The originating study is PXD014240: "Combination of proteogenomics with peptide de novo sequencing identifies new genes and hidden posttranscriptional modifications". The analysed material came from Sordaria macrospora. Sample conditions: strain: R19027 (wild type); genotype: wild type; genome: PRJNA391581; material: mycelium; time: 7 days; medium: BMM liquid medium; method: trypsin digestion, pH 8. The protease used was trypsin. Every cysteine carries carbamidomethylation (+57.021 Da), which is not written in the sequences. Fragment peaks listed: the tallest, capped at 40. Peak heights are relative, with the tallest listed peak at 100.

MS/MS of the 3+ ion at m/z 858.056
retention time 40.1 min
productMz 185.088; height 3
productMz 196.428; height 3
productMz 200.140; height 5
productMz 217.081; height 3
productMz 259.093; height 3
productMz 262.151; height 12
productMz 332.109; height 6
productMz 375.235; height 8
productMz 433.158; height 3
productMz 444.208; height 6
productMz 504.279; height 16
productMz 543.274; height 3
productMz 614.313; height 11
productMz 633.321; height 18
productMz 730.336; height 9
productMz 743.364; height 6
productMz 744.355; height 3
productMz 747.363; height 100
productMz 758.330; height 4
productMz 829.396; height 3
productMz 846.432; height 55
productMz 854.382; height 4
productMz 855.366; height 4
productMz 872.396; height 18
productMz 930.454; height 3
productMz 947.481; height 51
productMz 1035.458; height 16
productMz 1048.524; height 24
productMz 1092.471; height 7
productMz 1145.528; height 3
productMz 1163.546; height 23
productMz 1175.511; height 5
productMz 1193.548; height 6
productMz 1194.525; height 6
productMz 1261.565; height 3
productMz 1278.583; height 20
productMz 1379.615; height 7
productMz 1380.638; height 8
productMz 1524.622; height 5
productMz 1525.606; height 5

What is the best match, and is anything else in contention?
1) AKEDGLEEYGTTDDTTVNEEISR (high, 99%)

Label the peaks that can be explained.
200.14 b(2)+
217.08 internal TD
259.09 internal EE
262.15 y(2)+
332.11 internal TDD
375.24 y(3)+
433.16 internal TTDD
444.21 b(4)+
504.28 y(4)+
614.31 b(6)+
633.32 y(5)+
730.34 y(6)-NH3+
743.36 b(7)+
747.36 y(6)+
829.40 y(7)-NH3+
846.43 y(7)+
854.38 b(8)-H2O+
855.37 b(8)-NH3+
872.40 b(8)+
930.45 y(8)-NH3+
947.48 y(8)+
1035.46 b(9)+
1048.52 y(9)+
1092.47 b(10)+
1145.53 y(10)-H2O+
1163.55 y(10)+
1175.51 b(11)-H2O+
1193.55 b(11)+
1261.57 y(11)-NH3+
1278.58 y(11)+
1379.62 y(12)+
1524.62 b(14)+

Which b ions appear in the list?
b2, b4, b6, b7, b8, b9, b10, b11 and b14.

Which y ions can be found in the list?
y2, y3, y4, y5, y6, y7, y8, y9, y10, y11 and y12.

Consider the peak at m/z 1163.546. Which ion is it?
What appears at m/z 1163.546 is y(10)+, namely the last 10 residues (DTTVNEEISR), charge 1+.